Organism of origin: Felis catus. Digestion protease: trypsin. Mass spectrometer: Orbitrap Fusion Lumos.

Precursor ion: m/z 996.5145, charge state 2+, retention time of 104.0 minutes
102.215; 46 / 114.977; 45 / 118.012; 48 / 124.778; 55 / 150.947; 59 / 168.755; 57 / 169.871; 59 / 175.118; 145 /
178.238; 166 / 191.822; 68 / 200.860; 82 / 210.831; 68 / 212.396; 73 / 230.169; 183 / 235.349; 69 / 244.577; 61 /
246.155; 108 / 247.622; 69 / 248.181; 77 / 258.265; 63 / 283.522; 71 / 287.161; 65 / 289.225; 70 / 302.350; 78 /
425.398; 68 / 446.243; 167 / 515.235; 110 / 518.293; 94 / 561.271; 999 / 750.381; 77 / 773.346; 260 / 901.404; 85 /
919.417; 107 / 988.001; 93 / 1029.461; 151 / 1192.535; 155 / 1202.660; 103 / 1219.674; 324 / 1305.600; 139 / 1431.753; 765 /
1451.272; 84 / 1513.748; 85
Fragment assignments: 175.118 y1+; 246.155 y2+; 1219.674 y10+; 1431.753 y12+; 446.243 b2+; 561.271 b3+; 773.346 b5+; 901.404 b6+; 1029.461 b7+; 1192.535 b8+; 1305.600 b9+; 1202.660 y10-NH3+; 1513.748 b11-H2O+; 988.001 precursor-NH3++; 518.293 internal QYLI; 230.169 whole tag
Ranked matches:
1) [TMT6plex]-SEDPDQQYLILNTAR (99%)
Modified residues: a TMT 6/10/11-plex tag on the N-terminus | Mass error: -0.9 ppm | Intensity explained: 67% | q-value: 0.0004 | Observed mass: 1991.014 Da | Residues whose order the peaks leave open: S1-E2, P4-D5, I10-T13